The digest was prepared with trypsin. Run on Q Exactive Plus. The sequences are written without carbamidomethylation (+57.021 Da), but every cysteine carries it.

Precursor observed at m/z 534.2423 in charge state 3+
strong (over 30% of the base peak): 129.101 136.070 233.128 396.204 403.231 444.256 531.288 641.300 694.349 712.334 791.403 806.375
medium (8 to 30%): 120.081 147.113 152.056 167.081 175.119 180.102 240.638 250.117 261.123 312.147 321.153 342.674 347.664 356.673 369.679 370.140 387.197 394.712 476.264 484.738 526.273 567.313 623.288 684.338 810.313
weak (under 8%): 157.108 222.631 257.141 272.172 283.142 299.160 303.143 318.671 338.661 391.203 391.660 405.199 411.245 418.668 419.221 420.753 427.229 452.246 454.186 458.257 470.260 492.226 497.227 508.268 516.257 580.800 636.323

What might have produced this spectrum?
RKGS(ph)DDAPYSPTAR (prob. 0.99)

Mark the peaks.
y1 +R (175.119), y4 +PTA (444.256), y4(2+) (222.631), y5 +S (531.288), y6 +Y (694.349), y7 +P (791.403), y7(2+) (396.204), b6(2+) (370.140), b7 +A (810.313), b8(2+) +P (454.186), y1-H2O (157.108), y4-NH3 (427.229), y5-H2O(2+) (257.141), y7-H2O(2+) (387.197), b4-H3PO4 (411.245), b5-H3PO4 (526.273), b6-H3PO4 (641.300), b6-H3PO4(2+) (321.153), b7-H3PO4 (712.334), b7-H3PO4(2+) (356.673), b8-H3PO4(2+) (405.199), PY-CO internal (233.128), PY internal (261.123)

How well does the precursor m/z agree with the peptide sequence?
Calc. m/z 534.2420, error +0.5 ppm.

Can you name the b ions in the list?
b6, b7 and b8.

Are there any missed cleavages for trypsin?
Uncut after R1 and K2; total 2.